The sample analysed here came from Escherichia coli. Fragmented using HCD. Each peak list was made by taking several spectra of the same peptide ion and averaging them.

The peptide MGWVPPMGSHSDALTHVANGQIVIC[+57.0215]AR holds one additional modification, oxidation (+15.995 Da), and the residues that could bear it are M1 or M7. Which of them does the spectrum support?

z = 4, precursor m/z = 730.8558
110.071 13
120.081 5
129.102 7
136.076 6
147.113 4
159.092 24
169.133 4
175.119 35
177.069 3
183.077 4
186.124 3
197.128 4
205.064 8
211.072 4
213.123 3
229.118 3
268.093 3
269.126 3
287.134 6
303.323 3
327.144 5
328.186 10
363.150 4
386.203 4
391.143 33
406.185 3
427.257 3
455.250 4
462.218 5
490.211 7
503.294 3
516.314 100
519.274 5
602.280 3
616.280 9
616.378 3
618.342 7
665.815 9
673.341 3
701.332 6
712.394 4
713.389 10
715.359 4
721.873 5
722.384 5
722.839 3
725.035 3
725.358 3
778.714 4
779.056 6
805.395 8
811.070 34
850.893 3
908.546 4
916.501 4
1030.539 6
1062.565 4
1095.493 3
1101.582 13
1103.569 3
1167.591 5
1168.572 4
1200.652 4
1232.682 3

There is a fit between b2 at 205.064, b3 at 391.143 and y23^3 at 811.070 and M1, and none between b2 at 205.064, b3 at 391.143 and y23^3 at 811.070 and M7. It sits on M1: M[+15.9949]GWVPPMGSHSDALTHVANGQIVIC[+57.0215]AR.

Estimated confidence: 99%
Ions assigned:
H immonium	110.071
W immonium	159.092
int. VP-CO	169.133
y1	175.119
a2	177.069
int. VP	197.128
b2	205.064
b3-CH4SO	327.144
a3	363.150
b3	391.143
y3	406.185
a4	462.218
b4	490.211
y4	519.274
y5	618.342
y22^3	778.714
y22^3 iso1	779.056
y23^3	811.070
y8	916.501
y9	1030.539
b21^2	1095.493
y10	1101.582
y11	1200.652